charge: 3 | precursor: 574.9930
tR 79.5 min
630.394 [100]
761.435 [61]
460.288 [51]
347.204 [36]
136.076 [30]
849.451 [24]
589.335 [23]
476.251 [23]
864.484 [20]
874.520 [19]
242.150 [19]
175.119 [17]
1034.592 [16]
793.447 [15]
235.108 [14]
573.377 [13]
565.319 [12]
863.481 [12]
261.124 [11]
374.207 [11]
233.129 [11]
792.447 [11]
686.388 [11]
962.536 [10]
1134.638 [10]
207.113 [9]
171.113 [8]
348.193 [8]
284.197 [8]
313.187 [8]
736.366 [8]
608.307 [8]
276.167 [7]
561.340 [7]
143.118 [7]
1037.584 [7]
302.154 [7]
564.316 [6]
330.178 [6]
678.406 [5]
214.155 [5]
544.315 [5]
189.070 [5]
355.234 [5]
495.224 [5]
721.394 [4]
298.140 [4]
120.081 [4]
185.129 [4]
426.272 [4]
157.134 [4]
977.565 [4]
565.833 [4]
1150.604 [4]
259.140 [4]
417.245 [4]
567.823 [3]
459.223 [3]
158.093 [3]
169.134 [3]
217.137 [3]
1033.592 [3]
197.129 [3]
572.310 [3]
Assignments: y1 +R at 175.119, y2 +T at 276.167, y3 +A at 347.204, y4 +I at 460.288, y5 +L at 573.377, y6 +G at 630.394, y7 +M at 761.435, y8 +L at 874.520, y9 +Y at 1037.584, y10 +P at 1134.638, y10 2+ at 567.823, b2 +YA at 235.108, b3 +I at 348.193, b4 +Q at 476.251, b5 +I at 589.335, b6 +P at 686.388, b7 +Y at 849.451, b8 +L at 962.536, b10 +MG at 1150.604, y1-NH3 at 158.093, y2-NH3 at 259.140, b3-H2O at 330.178, b4-NH3 at 459.223, b5-NH3 at 572.310, a2 at 207.113, a5 at 561.340, int. GL-CO at 143.118, int. AI-CO at 157.134, int. GL at 171.113, int. AI at 185.129, int. MG at 189.070, int. IQ-CO at 214.155, int. PY-CO at 233.129, int. IQ at 242.150, int. PY at 261.124, int. GLI at 284.197, int. LMG at 302.154, int. AIQ at 313.187, int. IQI at 355.234, int. IPY at 374.207, int. AIQI at 426.272, imm(Y) at 136.076
Best hit: YAIQIPYLMGLIATR
Conf.: high, 99%
Mods: none | Elemental formula: C81H131N19O20S | Calculated mass: 1721.9538 Da | Precursor mass error: +1.9 ppm | Intensity explained: 80% | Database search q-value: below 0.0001 | Protein: Cytochrome ubiquinol oxidase subunit I (cydA, A0A6L9JN23) | Residues: 284-298 | Taxon: Photorhabdus laumondii | Precursor neutral mass: 1721.957 Da | Residues the ladder does not order: Y1-A2

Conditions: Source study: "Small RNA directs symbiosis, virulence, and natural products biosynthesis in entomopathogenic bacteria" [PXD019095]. The sample was sourced from Photorhabdus laumondii. Proteins were subjected to digestion with trypsin. The experiment used Q Exactive as its mass spectrometer.